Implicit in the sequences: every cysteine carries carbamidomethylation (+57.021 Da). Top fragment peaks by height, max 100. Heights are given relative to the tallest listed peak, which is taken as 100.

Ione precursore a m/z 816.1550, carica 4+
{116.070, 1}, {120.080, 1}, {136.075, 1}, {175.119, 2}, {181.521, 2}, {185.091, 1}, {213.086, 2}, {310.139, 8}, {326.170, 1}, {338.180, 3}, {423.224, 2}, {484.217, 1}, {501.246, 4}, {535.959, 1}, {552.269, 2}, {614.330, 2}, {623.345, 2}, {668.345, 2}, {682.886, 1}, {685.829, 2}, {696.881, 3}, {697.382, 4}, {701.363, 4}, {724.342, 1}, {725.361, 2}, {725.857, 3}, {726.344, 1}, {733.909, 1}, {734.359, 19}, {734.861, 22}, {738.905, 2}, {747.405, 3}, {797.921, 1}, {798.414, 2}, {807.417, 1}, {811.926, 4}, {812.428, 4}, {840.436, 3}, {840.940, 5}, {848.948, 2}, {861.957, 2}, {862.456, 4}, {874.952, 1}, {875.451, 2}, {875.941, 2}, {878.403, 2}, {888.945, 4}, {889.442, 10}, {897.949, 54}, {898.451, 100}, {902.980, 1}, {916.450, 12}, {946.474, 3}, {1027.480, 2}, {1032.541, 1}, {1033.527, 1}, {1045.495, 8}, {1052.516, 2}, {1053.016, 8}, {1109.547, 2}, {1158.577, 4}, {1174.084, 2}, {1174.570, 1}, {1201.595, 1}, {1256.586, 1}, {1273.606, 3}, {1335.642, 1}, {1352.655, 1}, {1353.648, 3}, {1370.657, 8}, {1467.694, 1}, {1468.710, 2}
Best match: RVWPERPQPVFTEGDPPDLETNSLYYR
Estimated probability: 0.99
Competing matches: -
Mods: none
Molecular formula: C148H217N39O45
Explained intensity: 86%
Bond coverage: 17 of 26
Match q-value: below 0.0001
From protein: Rhoptry protein ROP7 (ROP7, A0A125YN32)
Location: 171-197
Taxon: Toxoplasma gondii
Residues whose order the peaks leave open: R1-E5, R6-V10, T21-N22
Fragment assignments: 898.451 (b15++ iso1), 897.949 (b15++), 734.861 (y12++ iso1), 734.359 (y12++), 916.450 (y7), 889.442 (b15-NH3++), 1370.657 (y11), 1045.495 (y8), 310.139 (internal-DPP), 840.940 (b14++ iso1), 1158.577 (y9), 812.428 (b13++ iso1), 888.945 (b15-H2O++), 701.363 (y5), 501.246 (y3), 697.382 (b11++ iso1), 811.926 (b13++), 725.857 (y12-H2O++ iso1), 338.180 (y2), 1273.606 (y10), 840.436 (b14++), 696.881 (b11++), 747.405 (b12++), 946.474 (b16++), 552.269 (internal-PPDLE), 175.119 (y1), 685.829 (y11++), 725.361 (y12-H2O++), 614.330 (y4), 213.086 (internal-DP), 623.345 (b10++), 423.224 (internal-PPDL), 1052.516 (b18++), 668.345 (b5), 1027.480 (y8-H2O), 1032.541 (b8-NH3), 120.080 (b2-NH3++), 185.091 (internal-DP-CO), 1256.586 (y10-NH3), 484.217 (y3-NH3), 326.170 (b5-NH3++), 1352.655 (y11-H2O), 136.075 (Y immonium)

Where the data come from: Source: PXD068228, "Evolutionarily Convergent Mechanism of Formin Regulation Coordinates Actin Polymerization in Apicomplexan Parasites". The sample originates from Toxoplasma gondii ME49. Recorded for this sample: strain: ME49; extract: in-gel tryptic digest. The digesting enzyme was trypsin. The instrument was Orbitrap Eclipse.